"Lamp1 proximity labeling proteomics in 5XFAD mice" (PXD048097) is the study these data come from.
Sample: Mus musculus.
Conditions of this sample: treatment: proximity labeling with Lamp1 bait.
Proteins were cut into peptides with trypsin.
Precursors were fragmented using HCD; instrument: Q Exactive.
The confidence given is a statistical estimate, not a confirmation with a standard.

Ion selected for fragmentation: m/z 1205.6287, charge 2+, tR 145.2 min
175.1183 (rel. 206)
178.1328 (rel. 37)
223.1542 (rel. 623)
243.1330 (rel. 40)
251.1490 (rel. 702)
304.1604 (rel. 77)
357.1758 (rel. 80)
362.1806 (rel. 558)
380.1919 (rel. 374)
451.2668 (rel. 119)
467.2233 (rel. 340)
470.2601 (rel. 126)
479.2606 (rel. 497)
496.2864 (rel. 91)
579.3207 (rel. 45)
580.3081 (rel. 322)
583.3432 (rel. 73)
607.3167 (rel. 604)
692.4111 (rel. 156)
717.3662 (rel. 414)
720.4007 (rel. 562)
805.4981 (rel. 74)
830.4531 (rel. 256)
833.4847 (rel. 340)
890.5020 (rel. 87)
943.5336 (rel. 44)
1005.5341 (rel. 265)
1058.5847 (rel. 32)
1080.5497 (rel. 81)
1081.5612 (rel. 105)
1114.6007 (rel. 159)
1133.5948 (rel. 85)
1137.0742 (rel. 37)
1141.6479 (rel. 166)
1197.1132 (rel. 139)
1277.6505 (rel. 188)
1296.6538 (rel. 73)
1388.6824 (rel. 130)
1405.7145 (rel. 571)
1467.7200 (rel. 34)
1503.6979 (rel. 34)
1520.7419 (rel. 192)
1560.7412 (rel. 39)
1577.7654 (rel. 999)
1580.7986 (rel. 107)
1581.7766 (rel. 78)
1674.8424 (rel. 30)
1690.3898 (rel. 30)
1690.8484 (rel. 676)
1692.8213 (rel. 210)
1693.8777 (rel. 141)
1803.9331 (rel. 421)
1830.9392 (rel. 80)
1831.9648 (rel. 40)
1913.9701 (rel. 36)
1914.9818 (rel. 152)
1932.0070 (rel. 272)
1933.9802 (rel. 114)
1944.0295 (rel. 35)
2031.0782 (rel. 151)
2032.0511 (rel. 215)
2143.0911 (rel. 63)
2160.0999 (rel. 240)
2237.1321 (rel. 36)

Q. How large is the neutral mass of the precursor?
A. M = (m/z − 1.00728) × 2 = 2409.243 Da.

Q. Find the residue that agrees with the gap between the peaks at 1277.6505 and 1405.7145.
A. The residue mass of glutamine (Q) is 128.0586, which matches the gap of 128.0640.

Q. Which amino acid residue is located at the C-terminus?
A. R = arginine.

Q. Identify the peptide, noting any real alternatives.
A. HIEVQILGDQYGNILHLYER
Conf.: high

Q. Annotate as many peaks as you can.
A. y_13 at 1577.77; b_2 at 251.15; y_14 at 1690.85; a_2 at 223.15; b_5 at 607.32; y_11 at 1405.71; b_6 at 720.40; b_3-H2O at 362.18; b_4 at 479.26; y_15 at 1803.93; y_5 at 717.37; b_3 at 380.19; b_7 at 833.48; y_3 at 467.22; y_4 at 580.31; y_16 at 1932.01; b_9 at 1005.53; y_6 at 830.45; y_18 at 2160.10; y_1 at 175.12; y_12 at 1520.74; y_10 at 1277.65; y_9 at 1114.60; a_6 at 692.41; b_15 at 1693.88; parent-NH3²⁺ at 1197.11; y_11-NH3 at 1388.68; int(IEVQ) at 470.26; a_4 at 451.27; b_14 at 1580.80; b_8 at 890.50; b_10 at 1133.59; y_18²⁺ at 1080.55; int(EVQ) at 357.18; b_16 at 1830.94; y_2 at 304.16; b_11 at 1296.65; y_18-NH3 at 2143.09; a_5 at 579.32; y_7 at 943.53; int(IE) at 243.13; y_13-NH3 at 1560.74; y_16-H2O at 1913.97; b_17 at 1944.03; b_13 at 1467.72

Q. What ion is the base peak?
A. The peak at m/z 1577.7654 is the ion y_13, which here means the last 13 residues (GDQYGNILHLYER), charge 1+.

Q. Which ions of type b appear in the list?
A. b2, b3, b4, b5, b6, b7, b8, b9, b10, b11, b13, b14, b15, b16 and b17.

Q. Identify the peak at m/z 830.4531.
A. That's y_6 at m/z 830.4531, in other words the last 6 residues (LHLYER), charge 1+.

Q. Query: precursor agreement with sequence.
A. Computed m/z 1205.6293, giving -0.5 ppm error.